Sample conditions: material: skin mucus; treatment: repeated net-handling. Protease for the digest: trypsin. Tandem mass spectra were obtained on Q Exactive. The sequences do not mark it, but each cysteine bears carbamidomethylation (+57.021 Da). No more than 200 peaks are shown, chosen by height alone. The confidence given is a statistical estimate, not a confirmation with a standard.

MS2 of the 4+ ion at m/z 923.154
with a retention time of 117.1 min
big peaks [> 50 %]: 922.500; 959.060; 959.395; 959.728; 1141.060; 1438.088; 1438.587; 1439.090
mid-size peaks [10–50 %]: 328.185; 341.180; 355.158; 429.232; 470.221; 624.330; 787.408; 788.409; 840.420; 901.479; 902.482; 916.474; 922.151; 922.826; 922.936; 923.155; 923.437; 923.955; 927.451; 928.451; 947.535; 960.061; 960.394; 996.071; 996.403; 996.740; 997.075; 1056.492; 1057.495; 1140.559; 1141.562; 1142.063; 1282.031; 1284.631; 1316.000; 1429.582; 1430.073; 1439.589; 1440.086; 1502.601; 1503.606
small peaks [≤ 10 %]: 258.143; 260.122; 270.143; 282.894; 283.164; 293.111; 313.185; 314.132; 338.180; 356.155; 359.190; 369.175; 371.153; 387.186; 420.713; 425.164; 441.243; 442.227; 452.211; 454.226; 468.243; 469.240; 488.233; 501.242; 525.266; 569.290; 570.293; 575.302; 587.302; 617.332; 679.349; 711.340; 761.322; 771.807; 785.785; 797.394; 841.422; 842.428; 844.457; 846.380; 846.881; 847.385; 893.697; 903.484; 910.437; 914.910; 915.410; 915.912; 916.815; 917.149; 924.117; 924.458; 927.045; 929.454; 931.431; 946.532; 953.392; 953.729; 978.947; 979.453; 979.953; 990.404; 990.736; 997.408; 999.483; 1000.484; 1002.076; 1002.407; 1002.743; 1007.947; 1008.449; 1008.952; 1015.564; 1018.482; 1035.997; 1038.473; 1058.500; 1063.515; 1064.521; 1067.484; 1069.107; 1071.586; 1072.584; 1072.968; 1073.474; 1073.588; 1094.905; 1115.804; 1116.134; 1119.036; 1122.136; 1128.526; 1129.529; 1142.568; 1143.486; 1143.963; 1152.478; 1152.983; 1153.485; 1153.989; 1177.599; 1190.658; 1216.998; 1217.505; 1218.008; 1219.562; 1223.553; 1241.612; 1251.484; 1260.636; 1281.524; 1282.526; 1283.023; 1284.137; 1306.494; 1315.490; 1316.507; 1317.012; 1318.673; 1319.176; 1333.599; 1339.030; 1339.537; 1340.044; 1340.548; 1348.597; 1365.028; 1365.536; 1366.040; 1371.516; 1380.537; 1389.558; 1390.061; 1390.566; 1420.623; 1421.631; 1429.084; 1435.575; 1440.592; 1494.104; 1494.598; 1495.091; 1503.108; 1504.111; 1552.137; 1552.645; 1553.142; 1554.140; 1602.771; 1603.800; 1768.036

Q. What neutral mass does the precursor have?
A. The expression (m/z − 1.00728) × 4 evaluates to 3688.587 Da.

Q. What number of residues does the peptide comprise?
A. It contains 31 residues.

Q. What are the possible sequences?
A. DIVTGTVEPTDEECEWHSDREEEEELAEEVK, very high

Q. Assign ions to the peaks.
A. 575.30 [y5]; 1333.60 [y11]; 846.38 [y14^2+]; 914.91 [y15^2+]; 1007.95 [y16^2+]; 1152.48 [y18^2+]; 1217.00 [y19^2+]; 1281.52 [y20^2+]; 1339.03 [y21^2+]; 1389.56 [y22^2+]; 1438.09 [y23^2+]; 959.06 [y23^3+]; 1502.60 [y24^2+]; 1002.08 [y24^3+]; 1552.14 [y25^2+]; 328.19 [b3]; 429.23 [b4]; 587.30 [b6]; 1128.53 [b11]; 1143.49 [y18-H2O^2+]; 1143.96 [y18-NH3^2+]; 1380.54 [y22-H2O^2+]; 1429.08 [y23-H2O^2+]; 1494.10 [y24-NH3^2+]; 468.24 [b5-H2O]; 569.29 [b6-H2O]; 797.39 [b8-H2O]; 258.14 [internal-VTG]; 260.12 [internal-TGT]; 314.13 [internal-PTD]; 359.19 [internal-VTGT]; 387.19 [internal-GTVE]; 570.29 [b6-H2O iso1]; 846.88 [y14^2+ iso1]; 847.39 [y14^2+ iso2]; 915.41 [y15^2+ iso1]; 915.91 [y15^2+ iso2]; 959.40 [y23^3+ iso1]; 959.73 [y23^3+ iso2]; 960.06 [y23^3+ iso3]; 1002.41 [y24^3+ iso1]; 1002.74 [y24^3+ iso2]; 1008.45 [y16^2+ iso1]; 1008.95 [y16^2+ iso2]; 1129.53 [b11 iso1]; 1152.98 [y18^2+ iso1]; 1153.49 [y18^2+ iso2]; 1153.99 [y18^2+ iso3]; 1217.51 [y19^2+ iso1]; 1218.01 [y19^2+ iso2]; 1282.03 [y20^2+ iso1]; 1282.53 [y20^2+ iso2]; 1283.02 [y20^2+ iso3]; 1339.54 [y21^2+ iso1]; 1340.04 [y21^2+ iso2]; 1340.55 [y21^2+ iso3]; 1390.06 [y22^2+ iso1]; 1390.57 [y22^2+ iso2]; 1429.58 [y23-H2O^2+ iso1]; 1430.07 [y23-H2O^2+ iso2]; 1438.59 [y23^2+ iso1]; 1439.09 [y23^2+ iso2]; 1439.59 [y23^2+ iso3]; 1494.60 [y24-NH3^2+ iso1]; 1495.09 [y24-NH3^2+ iso2]; 1503.11 [y24^2+ iso1]; 1503.61 [y24^2+ iso2]; 1504.11 [y24^2+ iso3]; 1552.65 [y25^2+ iso1]; 1553.14 [y25^2+ iso2]

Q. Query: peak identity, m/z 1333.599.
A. m/z 1333.599 is due to y11, that is, the last 11 residues (EEEEELAEEVK), charge 1+.

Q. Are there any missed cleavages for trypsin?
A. Count: 1. Location: after R20.

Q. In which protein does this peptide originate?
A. Nucleosome assembly protein 1-like 4a (nap1l4a, A0A671XFZ9), residues 81 to 111.